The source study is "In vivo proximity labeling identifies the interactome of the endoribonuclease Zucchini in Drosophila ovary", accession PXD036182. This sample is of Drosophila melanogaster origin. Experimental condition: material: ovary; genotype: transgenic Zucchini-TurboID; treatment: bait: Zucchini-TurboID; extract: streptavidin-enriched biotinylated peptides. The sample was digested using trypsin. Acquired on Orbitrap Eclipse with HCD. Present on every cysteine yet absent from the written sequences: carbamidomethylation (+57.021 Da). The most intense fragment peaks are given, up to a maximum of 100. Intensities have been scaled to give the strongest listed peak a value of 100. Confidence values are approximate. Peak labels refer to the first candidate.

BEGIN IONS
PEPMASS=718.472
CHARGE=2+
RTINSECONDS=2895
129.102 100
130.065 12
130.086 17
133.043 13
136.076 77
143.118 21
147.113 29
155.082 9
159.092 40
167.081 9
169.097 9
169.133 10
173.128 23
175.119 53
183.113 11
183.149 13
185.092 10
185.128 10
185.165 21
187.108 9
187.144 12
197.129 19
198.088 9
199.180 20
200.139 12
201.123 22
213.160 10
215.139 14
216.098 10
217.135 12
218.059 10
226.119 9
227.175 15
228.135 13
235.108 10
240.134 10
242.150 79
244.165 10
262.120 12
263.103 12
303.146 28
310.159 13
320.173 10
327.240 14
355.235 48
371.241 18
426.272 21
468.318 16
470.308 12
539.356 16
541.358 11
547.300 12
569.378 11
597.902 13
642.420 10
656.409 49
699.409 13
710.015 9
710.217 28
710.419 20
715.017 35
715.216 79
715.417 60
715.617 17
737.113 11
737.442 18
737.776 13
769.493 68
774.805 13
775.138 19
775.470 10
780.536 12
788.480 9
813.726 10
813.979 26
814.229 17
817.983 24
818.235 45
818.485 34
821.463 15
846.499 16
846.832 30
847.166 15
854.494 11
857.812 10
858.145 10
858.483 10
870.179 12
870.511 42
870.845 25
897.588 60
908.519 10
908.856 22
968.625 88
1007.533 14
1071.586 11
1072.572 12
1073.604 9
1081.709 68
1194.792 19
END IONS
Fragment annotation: 175.119 is y1 | 242.150 is b3 | 327.240 is a4 | 355.235 is b4 | 371.241 is y3 | 468.318 is b5 | 470.308 is y4 | 539.356 is b6 | 541.358 is y10 2+ | 569.378 is y5 | 597.902 is y11 2+ | 656.409 is y6 | 769.493 is y7 | 780.536 is b8 | 897.588 is y8 | 968.625 is y9 | 1081.709 is y10 | 1194.792 is y11
Leading candidate: GAIILAKLSVVPVR
Confidence in the match: 0.99
Chemical formula: C67H122N18O16; Calculated mass: 1434.9286 Da; Matched intensity: 30%; Bond coverage: 10 of 13; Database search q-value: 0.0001; Source protein: Small ribosomal subunit protein uS5 (RpS2, P31009); Position in protein: 136-149; Protein's organism: Drosophila melanogaster; Observed mass: 1434.929 Da